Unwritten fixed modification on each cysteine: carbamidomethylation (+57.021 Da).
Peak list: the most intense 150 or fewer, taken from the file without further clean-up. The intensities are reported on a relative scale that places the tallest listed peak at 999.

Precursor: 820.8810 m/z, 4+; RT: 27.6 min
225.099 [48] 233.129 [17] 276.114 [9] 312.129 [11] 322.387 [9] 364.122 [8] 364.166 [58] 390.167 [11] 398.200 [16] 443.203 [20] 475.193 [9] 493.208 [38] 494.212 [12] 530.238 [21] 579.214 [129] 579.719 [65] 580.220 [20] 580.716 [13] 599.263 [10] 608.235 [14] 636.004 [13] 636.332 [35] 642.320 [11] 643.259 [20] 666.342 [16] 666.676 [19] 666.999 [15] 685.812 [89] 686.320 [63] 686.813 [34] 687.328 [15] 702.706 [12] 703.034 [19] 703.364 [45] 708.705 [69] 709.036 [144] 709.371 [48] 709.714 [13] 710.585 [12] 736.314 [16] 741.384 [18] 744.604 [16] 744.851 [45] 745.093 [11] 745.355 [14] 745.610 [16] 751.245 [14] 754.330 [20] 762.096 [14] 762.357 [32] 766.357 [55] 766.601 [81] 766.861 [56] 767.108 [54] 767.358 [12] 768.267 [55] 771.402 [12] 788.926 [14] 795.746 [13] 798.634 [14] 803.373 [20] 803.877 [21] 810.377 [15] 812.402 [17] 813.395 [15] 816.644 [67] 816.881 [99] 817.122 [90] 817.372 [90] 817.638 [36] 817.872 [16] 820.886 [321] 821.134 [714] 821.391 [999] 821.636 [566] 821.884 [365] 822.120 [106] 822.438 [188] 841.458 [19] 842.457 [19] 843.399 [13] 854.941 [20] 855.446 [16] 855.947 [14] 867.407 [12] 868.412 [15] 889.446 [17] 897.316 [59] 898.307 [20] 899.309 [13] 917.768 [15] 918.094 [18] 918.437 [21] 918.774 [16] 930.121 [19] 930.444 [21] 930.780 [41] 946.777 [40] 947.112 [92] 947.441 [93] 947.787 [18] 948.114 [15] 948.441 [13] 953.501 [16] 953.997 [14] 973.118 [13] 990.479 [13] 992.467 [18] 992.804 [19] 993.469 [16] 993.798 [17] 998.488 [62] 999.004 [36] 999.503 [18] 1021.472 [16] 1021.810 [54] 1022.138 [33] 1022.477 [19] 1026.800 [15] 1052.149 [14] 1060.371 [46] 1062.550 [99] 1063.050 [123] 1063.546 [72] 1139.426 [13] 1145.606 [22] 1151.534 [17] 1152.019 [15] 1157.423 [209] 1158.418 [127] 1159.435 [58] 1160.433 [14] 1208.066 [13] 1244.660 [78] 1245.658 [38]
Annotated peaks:
312.129 → internal SHS
364.166 → y3
390.167 → internal PYE
443.203 → b4
475.193 → y4-H2O
493.208 → y4
494.212 → y4 M+1
530.238 → b5
579.214 → y9++
579.719 → y9++ M+1
580.220 → y9++ M+2
580.716 → y9++ M+3
599.263 → b6-H2O
608.235 → y5
643.259 → y10++
708.705 → b19+++
709.036 → b19+++ M+1
709.371 → b19+++ M+2
736.314 → b7-H2O
751.245 → y6-NH3
754.330 → b7
766.357 → y26++++
766.601 → y26++++ M+1
768.267 → y6
820.886 → precursor++++
821.134 → precursor++++ M+1
821.391 → precursor++++ M+2
821.636 → precursor++++ M+3
854.941 → b15++
855.446 → b15++ M+1
855.947 → b15++ M+2
867.407 → b8
897.316 → y7
917.768 → y23+++
930.121 → b24+++
946.777 → y24+++
947.112 → y24+++ M+1
947.441 → y24+++ M+2
973.118 → b25+++
992.467 → y25+++
992.804 → y25+++ M+1
998.488 → b18++
1021.472 → y26+++
1021.810 → y26+++ M+1
1022.138 → y26+++ M+2
1022.477 → y26+++ M+3
1060.371 → y8
1062.550 → b19++
1063.050 → b19++ M+1
1063.546 → b19++ M+2
1139.426 → y9-H2O
1157.423 → y9
1158.418 → y9 M+1
Candidates, best first:
1) AFSHSSHLIGHQRIHTGEKPYECDECGK - firm, 99%
PTMs: only the fixed ones | Formula: C139H210N44O45S2 | Mass error: +0.3 ppm | Matched intensity: 64% | Bonds covered: 15 of 27 | From protein: Zinc finger protein with KRAB and SCAN domains 8 (ZKSCAN8, Q15776) | Protein's organism: Homo sapiens | Neutral mass: 3279.495 Da | Order taken from the database: A1-F2, S6-H7, I9-H15, T16-E18, C26-K28

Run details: Organism: Homo sapiens. Recorded for this sample: strain: U2OS; treatment: untreated; time: 0 h; extract: His10-SUMO-2 conjugate purification (denaturing). The digest was prepared with trypsin. The technique used to fragment the peptides was HCD.